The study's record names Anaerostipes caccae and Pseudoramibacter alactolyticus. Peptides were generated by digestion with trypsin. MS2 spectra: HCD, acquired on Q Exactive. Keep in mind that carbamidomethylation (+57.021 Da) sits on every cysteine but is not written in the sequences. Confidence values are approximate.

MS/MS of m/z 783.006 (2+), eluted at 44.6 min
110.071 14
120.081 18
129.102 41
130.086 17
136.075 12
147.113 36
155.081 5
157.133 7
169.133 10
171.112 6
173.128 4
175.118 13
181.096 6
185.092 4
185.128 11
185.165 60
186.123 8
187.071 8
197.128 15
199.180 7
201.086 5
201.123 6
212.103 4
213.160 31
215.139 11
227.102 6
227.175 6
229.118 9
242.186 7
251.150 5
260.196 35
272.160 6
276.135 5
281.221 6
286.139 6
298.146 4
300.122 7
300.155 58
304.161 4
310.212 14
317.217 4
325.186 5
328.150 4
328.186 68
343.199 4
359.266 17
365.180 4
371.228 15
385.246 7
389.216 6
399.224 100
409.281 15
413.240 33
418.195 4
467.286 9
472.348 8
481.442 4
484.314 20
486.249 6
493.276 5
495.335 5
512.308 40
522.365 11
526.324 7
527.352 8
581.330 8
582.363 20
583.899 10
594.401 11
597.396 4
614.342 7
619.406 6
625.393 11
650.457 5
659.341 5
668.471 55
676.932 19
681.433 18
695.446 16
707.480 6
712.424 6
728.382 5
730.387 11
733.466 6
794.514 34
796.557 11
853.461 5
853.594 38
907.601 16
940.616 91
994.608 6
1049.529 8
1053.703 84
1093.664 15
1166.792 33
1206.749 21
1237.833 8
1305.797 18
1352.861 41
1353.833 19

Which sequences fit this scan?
{"VIDALLSGKPVIVLK": "99%"}

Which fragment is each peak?
399.22 -> b4, 940.62 -> y9, 1053.70 -> y10, 328.19 -> b3, 185.17 -> a2, 300.16 -> internal-IDA, 668.47 -> y6, 129.10 -> y1-H2O, 1352.86 -> y13, 512.31 -> b5, 853.59 -> y8, 147.11 -> y1, 260.20 -> y2, 413.24 -> internal-IDAL, 1166.79 -> y11, 213.16 -> b2, 1206.75 -> b12, 484.31 -> a5, 676.93 -> y13^2, 1305.80 -> b13, 359.27 -> y3, 130.09 -> y1-NH3, 371.23 -> a4, 1093.66 -> b11, 197.13 -> internal-PV, 409.28 -> internal-PVIV, 310.21 -> internal-PVI, 185.13 -> internal-AL, 522.37 -> internal-PVIVL, 625.39 -> b6, 796.56 -> y7, 169.13 -> internal-PV-CO, 583.90 -> y11^2, 229.12 -> internal-ID, 187.07 -> internal-DA, 1237.83 -> y12, 527.35 -> y10^2, 472.35 -> y4, 186.12 -> internal-GK, 385.25 -> internal-ALLS, 242.19 -> y2-H2O, 157.13 -> internal-AL-CO, 199.18 -> internal-LL-CO, 994.61 -> b10, 733.47 -> y14^2, 619.41 -> y12^2, 201.12 -> internal-LS, 227.18 -> internal-LL, 712.42 -> b7, 597.40 -> a6, 173.13 -> internal-LS-CO

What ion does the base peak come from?
What appears at m/z 399.224 is b4, namely the first 4 residues (VIDA), charge 1+.

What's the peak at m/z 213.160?
That's b2 at m/z 213.160, in other words the first 2 residues (VI), charge 1+.